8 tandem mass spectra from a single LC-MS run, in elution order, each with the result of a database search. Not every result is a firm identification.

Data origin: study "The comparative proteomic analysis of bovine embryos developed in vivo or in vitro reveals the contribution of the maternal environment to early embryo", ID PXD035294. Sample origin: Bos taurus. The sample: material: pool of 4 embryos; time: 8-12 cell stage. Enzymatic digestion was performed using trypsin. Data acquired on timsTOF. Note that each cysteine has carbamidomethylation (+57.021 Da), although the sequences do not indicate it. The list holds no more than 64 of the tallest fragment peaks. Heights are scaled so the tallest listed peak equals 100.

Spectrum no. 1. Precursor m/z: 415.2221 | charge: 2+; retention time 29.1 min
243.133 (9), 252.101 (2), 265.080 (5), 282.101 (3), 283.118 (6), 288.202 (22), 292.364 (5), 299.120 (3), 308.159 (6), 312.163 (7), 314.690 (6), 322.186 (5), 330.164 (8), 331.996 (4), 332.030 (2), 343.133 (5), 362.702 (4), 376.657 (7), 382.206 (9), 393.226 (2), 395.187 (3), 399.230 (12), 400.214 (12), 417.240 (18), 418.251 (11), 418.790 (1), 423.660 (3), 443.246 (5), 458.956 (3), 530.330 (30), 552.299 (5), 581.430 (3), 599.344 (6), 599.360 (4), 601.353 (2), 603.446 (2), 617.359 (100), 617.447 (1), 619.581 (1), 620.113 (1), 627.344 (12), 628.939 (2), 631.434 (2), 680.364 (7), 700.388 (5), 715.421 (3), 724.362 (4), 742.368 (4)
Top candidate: ELSDPLR
Assignment confidence: 0.30
Other candidates: none close
Peak assignments: 288.202 y2 +LR; 700.388 y6; 243.133 b2 +EL; 330.164 b3 +S

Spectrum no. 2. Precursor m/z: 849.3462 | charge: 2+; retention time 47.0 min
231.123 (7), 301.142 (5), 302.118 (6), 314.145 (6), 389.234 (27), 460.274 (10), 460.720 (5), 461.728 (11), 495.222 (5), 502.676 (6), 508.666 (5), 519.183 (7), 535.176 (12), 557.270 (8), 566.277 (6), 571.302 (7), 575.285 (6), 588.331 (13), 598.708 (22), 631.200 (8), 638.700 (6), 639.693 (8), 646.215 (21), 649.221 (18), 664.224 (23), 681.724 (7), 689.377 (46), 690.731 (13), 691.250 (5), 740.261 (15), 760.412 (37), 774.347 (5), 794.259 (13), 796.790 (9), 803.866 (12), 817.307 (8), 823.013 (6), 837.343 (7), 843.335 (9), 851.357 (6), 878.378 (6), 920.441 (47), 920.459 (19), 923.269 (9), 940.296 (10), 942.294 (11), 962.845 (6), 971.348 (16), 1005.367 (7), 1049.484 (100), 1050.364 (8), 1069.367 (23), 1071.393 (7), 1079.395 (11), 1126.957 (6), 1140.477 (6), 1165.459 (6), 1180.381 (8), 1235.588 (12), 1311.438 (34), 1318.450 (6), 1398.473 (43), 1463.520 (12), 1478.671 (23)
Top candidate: no confident match

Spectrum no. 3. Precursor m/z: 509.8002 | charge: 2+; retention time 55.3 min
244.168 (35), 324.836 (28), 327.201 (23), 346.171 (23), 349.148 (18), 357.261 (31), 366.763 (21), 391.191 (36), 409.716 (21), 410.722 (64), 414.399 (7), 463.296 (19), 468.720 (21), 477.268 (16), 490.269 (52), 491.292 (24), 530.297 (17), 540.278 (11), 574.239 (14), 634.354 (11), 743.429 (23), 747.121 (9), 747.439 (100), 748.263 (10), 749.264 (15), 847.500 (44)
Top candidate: LSSIKVDTR
Assignment confidence: 0.40
Other candidates: ATVLNYLPK, probability 0.25
More than one sequence is compatible with the scan.
Peak assignments (best match): 391.191 y3 +DTR; 490.269 y4 +V; 743.429 b7

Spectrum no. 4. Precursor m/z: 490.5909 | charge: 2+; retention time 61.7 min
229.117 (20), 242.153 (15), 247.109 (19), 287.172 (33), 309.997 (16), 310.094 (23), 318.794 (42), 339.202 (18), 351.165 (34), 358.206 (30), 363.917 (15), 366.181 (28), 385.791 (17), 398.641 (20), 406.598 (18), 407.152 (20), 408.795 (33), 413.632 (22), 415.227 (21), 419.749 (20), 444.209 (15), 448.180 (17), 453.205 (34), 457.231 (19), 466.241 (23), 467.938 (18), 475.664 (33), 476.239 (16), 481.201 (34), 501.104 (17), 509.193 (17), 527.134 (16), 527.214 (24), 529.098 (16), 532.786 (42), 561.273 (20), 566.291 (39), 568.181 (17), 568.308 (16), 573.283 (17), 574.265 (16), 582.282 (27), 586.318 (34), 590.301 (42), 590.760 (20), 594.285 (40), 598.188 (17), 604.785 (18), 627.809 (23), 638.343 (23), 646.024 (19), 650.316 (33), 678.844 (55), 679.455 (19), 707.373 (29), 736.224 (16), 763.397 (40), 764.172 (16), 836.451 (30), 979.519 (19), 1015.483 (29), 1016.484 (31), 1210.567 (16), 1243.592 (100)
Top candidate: none found

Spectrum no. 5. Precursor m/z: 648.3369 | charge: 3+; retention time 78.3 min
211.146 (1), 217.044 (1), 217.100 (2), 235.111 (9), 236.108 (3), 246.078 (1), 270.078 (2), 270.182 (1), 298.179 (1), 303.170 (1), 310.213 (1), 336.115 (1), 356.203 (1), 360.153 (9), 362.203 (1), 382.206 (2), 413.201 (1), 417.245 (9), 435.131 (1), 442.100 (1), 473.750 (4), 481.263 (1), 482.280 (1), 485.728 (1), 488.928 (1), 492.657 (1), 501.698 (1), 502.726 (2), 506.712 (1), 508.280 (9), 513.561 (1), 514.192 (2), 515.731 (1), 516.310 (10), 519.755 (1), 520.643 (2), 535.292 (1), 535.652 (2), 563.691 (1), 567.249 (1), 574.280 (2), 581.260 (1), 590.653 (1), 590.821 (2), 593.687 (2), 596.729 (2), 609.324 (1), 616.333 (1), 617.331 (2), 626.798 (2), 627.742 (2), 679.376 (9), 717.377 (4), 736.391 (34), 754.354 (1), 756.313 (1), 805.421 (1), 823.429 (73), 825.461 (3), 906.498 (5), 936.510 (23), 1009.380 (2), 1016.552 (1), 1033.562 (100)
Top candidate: not identified

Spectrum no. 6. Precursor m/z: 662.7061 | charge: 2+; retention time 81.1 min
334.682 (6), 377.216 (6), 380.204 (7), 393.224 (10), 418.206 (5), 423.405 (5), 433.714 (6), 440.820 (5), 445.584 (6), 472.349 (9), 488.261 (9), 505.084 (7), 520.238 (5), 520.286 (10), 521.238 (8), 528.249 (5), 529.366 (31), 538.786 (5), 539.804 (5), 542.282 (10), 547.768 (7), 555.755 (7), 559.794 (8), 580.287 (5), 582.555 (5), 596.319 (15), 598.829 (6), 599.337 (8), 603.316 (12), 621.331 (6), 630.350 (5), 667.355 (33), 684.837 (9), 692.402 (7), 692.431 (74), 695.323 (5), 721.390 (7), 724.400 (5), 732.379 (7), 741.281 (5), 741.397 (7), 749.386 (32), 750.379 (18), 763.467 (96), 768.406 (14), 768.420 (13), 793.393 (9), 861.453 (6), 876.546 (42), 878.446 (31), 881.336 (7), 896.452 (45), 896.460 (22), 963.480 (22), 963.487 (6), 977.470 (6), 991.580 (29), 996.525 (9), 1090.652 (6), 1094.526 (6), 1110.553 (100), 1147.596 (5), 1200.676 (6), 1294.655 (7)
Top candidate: unknown

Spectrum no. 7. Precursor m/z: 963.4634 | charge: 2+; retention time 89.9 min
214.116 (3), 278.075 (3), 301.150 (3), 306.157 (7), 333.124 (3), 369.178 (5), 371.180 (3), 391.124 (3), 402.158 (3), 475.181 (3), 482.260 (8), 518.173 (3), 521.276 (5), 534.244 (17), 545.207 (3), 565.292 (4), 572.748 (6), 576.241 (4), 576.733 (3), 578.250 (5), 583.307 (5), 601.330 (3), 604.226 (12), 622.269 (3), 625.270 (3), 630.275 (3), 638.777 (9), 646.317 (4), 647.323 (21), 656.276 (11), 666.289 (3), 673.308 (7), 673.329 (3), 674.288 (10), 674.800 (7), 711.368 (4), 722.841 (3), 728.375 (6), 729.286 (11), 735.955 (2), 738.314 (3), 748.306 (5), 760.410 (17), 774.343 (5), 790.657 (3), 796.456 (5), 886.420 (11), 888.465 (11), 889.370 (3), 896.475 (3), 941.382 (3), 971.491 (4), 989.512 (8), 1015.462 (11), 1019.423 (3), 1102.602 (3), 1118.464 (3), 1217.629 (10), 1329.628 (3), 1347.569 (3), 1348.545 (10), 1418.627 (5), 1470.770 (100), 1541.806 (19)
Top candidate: unidentified

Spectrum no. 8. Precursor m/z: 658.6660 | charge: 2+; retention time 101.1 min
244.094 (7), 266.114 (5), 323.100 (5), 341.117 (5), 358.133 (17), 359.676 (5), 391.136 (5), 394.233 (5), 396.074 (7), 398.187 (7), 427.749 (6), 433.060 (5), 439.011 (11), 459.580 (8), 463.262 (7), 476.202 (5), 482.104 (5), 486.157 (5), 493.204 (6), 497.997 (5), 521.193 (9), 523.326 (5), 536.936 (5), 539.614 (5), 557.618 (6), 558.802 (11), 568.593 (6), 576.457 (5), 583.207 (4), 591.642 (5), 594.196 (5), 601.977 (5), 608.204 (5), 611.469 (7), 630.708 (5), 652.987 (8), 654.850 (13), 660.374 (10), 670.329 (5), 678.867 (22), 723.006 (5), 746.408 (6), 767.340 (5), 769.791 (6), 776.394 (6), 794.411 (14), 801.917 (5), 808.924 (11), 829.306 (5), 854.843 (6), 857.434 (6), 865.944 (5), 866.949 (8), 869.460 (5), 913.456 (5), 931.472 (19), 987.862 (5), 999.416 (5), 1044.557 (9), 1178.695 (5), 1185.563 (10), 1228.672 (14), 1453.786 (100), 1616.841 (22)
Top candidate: none found